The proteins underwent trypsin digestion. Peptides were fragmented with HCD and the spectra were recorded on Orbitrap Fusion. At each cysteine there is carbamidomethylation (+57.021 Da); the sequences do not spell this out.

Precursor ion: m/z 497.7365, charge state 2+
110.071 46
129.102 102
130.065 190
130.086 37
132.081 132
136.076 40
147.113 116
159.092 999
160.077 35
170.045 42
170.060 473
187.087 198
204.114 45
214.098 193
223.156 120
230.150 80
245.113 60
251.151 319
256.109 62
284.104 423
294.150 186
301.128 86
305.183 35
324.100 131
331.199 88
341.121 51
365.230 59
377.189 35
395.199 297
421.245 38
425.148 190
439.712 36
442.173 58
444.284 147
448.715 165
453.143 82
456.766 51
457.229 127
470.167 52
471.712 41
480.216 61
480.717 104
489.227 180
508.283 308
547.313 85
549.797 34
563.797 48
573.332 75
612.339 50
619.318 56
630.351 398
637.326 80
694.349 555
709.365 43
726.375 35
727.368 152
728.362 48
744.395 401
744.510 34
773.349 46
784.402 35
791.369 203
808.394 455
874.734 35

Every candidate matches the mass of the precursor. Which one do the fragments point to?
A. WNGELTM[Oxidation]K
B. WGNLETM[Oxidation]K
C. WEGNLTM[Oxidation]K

Final answer: A, WNGELTM[Oxidation]K. Looking at matched b and y ions, we get 8 for A, 5 for B and 5 for C.

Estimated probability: 0.99
Peak annotations: 147.113: y1, 294.150: y2, 395.199: y3, 508.283: y4, 637.326: y5, 694.349: y6, 808.394: y7, 301.128: b2, 129.102: y1-H2O, 130.086: y1-NH3, 230.150: y2-CH4SO, 331.199: y3-CH4SO, 377.189: y3-H2O, 444.284: y4-CH4SO, 573.332: y5-CH4SO, 619.318: y5-H2O, 630.351: y6-CH4SO, 744.395: y7-CH4SO, 791.369: y7-NH3, 284.104: b2-NH3, 470.167: b4-NH3, 489.227: p-NH3++, 159.092: imm(W)